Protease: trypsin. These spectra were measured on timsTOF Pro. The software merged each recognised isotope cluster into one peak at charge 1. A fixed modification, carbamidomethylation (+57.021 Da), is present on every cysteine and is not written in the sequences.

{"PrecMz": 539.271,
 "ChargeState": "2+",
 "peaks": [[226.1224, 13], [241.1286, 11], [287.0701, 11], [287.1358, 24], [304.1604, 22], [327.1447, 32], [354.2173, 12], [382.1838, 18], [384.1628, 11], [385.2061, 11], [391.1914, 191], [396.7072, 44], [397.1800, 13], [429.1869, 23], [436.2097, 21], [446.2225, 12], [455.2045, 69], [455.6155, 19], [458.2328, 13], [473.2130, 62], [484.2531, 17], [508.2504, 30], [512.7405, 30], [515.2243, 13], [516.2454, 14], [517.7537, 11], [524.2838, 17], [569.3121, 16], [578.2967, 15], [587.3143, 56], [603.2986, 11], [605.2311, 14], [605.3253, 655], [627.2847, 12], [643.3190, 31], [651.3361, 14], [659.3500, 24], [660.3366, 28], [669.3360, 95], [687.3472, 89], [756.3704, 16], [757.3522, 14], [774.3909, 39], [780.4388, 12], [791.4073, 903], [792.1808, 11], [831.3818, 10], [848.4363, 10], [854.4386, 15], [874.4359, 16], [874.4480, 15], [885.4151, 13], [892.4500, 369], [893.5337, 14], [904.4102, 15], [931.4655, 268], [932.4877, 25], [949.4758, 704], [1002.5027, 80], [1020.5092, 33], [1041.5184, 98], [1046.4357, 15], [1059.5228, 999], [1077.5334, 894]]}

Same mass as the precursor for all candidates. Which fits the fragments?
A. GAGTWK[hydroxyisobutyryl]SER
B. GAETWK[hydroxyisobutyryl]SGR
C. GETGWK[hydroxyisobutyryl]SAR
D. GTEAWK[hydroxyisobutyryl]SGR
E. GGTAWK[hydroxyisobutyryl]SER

It is A, GAGTWK[hydroxyisobutyryl]SER. Matches (b and y ions) = 11 for A, 2 for B, 1 for C, 1 for D and 9 for E.

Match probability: 0.90
Fragment annotation: 304.1604 is y2+, 391.1914 is y3+, 605.3253 is y4+, 791.4073 is y5+, 892.4500 is y6+, 949.4758 is y7+, 1020.5092 is y8+, 287.1358 is b4+, 473.2130 is b5+, 687.3472 is b6+, 774.3909 is b7+, 587.3143 is y4-H2O+, 874.4359 is y6-H2O+, 931.4655 is y7-H2O+, 1002.5027 is y8-H2O+, 455.2045 is b5-H2O+, 669.3360 is b6-H2O+, 756.3704 is b7-H2O+, 757.3522 is b7-NH3+, 885.4151 is b8-H2O+, 659.3500 is a6+, 1077.5334 is parent+